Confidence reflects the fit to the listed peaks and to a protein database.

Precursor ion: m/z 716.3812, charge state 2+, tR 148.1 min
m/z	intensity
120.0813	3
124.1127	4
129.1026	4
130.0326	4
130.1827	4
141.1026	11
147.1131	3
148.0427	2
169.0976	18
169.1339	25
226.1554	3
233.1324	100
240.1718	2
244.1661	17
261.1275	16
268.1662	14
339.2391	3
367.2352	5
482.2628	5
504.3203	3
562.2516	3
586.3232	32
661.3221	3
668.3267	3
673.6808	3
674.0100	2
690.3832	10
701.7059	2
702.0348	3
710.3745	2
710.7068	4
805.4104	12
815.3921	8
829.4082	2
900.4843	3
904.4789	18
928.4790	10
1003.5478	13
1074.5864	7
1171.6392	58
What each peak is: 147.1131 is y1, 244.1661 is y2, 504.3203 is y4, 690.3832 is y6, 805.4104 is y7, 904.4789 is y8, 1003.5478 is y9, 1074.5864 is y10, 1171.6392 is y11, 586.3232 is y11++, 261.1275 is b2, 129.1026 is y1-H2O, 226.1554 is y2-H2O, 339.2391 is y3-H2O, 233.1324 is a2, 141.1026 is internal PA-CO, 169.0976 is internal PA, 268.1662 is internal PAV, 367.2352 is internal PAVV, 482.2628 is internal PAVVD, 120.0813 is F immonium
Proposed peptides:
- M[+15.9949]IPAVVDGEFLPK (confident)
Modified residues: oxidation on M1
Calculated mass: 1430.7479 Da
Error: -0.1 ppm
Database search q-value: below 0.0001
Observed mass: 1430.748 Da

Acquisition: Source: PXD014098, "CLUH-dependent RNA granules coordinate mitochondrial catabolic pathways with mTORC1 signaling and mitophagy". Sampled organism(s): Mus musculus. Sample conditions: material: primary hepatocytes; genotype: liver-specific Cluh knockout. The protease used was trypsin. The spectra come from Q Exactive, and fragmentation was by HCD.